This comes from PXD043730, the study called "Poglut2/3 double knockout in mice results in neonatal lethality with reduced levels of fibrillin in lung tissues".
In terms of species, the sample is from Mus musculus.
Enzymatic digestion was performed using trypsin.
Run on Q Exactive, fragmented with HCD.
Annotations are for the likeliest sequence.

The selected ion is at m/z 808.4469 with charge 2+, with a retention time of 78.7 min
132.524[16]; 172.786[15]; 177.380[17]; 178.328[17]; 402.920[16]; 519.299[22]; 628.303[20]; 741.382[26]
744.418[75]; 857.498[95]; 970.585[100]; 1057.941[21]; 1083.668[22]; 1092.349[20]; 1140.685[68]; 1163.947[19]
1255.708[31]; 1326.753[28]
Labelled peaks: 970.585: y8+ | 857.498: y7+ | 744.418: y6+ | 1140.685: y10+ | 1255.708: y11+ | 1326.753: y12+ | 741.382: b8-H2O+ | 1083.668: y9+ | 628.303: b7-H2O+
Putative peptide: TSTADGLLLWQGVVR (99%)
Formula: C72H118N20O22
Error: +3.9 ppm
Intensity explained: 74%
Bonds covered: 7 of 14
Source protein: Basement membrane-specific heparan sulfate proteoglycan core protein (Hspg2, Q05793)
Species: Mus musculus